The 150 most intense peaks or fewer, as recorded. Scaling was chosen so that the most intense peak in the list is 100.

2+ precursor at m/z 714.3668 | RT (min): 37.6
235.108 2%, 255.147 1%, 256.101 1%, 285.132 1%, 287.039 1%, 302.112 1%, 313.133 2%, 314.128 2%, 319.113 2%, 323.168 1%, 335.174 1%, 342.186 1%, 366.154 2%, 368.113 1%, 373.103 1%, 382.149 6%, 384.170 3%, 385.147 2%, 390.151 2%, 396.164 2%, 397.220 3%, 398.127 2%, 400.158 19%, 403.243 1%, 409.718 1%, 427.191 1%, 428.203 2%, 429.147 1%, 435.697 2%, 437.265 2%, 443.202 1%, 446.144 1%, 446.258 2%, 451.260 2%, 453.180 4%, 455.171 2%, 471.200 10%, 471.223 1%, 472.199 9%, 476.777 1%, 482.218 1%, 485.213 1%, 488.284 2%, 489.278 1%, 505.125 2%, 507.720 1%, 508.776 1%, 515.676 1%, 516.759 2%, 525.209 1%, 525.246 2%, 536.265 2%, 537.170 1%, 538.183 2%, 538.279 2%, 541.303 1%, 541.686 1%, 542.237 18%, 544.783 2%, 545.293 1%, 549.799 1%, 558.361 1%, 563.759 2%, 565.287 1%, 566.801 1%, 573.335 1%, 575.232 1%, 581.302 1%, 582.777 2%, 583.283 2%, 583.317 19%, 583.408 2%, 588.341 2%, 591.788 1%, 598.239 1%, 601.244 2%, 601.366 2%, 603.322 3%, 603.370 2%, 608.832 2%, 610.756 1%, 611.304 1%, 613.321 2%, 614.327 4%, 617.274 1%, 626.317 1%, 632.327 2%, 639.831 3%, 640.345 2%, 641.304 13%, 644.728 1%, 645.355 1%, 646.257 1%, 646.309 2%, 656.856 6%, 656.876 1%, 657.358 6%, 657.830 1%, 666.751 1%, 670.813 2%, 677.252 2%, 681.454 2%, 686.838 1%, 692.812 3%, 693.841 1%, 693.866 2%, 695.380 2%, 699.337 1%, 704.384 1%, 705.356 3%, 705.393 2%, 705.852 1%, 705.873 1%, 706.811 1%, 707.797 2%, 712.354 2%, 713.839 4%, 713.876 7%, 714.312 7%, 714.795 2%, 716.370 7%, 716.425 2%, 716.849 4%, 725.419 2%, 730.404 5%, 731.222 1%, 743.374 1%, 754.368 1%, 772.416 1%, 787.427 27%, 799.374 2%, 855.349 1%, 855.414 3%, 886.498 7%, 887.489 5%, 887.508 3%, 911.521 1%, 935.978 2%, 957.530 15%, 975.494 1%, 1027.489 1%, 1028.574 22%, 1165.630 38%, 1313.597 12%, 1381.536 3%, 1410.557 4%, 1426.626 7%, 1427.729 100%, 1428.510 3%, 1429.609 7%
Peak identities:
* 235.108 = a2
* 285.132 = internal-FH
* 382.149 = b3-H2O
* 400.158 = b3
* 443.202 = a4
* 453.180 = b4-H2O
* 471.200 = b4
* 488.284 = y4
* 542.237 = b5
* 583.317 = y11 2+
* 601.366 = y5
* 641.304 = b6
* 656.856 = y12 2+
* 657.358 = y12 2+ M+1
* 705.356 = p-H2O 2+
* 705.852 = p-H2O 2+ M+1
* 730.404 = y6
* 787.427 = y7
* 886.498 = y8
* 887.508 = y8 M+1
* 957.530 = y9
* 1028.574 = y10
* 1165.630 = y11
* 1427.729 = p
Rank 1: DFHAAVGEIAELR
Probability correct: 0.99
Mods: none
Molecular formula: C63H98N18O20
Theoretical neutral mass: 1426.7205 Da
Error: -1.0 ppm
Backbone bonds with an ion: 9 of 12
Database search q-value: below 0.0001

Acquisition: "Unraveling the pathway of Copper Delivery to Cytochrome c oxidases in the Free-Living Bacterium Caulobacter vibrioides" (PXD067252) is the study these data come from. The sample is from Caulobacter vibrioides NA1000. Conditions of this sample: strain: NA1000; material: whole cells. Enzymatic digestion was performed using trypsin. Spectra from timsTOF Pro.